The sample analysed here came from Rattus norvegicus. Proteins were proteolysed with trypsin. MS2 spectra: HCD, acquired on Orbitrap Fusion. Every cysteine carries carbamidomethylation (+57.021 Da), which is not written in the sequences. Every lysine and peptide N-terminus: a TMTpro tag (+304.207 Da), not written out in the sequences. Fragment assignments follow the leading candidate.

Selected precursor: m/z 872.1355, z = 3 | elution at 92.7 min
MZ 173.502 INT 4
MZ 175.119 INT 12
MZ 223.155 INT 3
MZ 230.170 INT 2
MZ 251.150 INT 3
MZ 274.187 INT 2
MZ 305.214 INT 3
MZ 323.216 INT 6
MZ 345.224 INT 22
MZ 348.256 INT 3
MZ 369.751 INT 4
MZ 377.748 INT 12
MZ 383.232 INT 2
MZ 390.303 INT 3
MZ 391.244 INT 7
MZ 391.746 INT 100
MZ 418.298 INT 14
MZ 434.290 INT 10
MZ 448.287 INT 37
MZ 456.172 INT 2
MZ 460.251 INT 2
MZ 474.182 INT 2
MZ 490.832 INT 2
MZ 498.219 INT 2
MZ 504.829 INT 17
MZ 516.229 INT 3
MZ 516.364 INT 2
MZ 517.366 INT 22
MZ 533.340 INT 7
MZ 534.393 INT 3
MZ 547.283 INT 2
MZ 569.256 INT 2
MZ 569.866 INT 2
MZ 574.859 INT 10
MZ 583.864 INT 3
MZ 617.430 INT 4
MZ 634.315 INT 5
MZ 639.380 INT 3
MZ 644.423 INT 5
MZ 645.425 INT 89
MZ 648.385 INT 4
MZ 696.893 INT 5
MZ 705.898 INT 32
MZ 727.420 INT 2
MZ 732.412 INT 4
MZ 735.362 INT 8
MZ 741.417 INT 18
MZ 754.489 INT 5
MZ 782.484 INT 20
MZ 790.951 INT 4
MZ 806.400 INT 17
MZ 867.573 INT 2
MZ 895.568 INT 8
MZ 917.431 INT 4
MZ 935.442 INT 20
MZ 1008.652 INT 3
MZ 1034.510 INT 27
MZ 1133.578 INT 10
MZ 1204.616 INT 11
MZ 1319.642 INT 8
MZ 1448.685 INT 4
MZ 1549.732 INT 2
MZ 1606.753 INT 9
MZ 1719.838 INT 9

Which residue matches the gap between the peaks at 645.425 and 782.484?
The gap equals 137.059 and corresponds to histidine (H), which has a residue mass of 137.059.

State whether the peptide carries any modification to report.
Nope.

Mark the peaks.
- y1, 175.12
- int. HI-CO, 223.16
- int. HI, 251.15
- y2, 274.19
- cleaved tag, 305.21
- y3, 345.22
- b4-NH3^2, 383.23
- a1, 390.30
- b4^2, 391.75
- b1, 418.30
- b5^2, 448.29
- y4, 460.25
- b6^2, 504.83
- b2, 517.37
- b7^2, 533.34
- y5, 547.28
- b8-H2O^2, 574.86
- b8^2, 583.86
- a3, 617.43
- y6, 634.32
- b9-H2O^2, 639.38
- b3, 645.43
- b9^2, 648.39
- b10-H2O^2, 696.89
- b10^2, 705.90
- b11-H2O^2, 732.41
- y7, 735.36
- b11^2, 741.42
- a4, 754.49
- b4, 782.48
- b12^2, 790.95
- y8, 806.40
- a5, 867.57
- b5, 895.57
- y9-H2O, 917.43
- y9, 935.44
- b6, 1008.65
- y10, 1034.51
- y11, 1133.58
- y12, 1204.62
- y13, 1319.64
- y14, 1448.69
- y15, 1549.73
- y16, 1606.75
- y17, 1719.84

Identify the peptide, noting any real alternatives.
LVQHILGTEDAVVEATSSDAVR
Estimated confidence: 99%
Competing matches: none found

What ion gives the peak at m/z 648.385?
Assignment for m/z 648.385: b9^2, i.e. the first 9 residues (LVQHILGTE), charge 2+.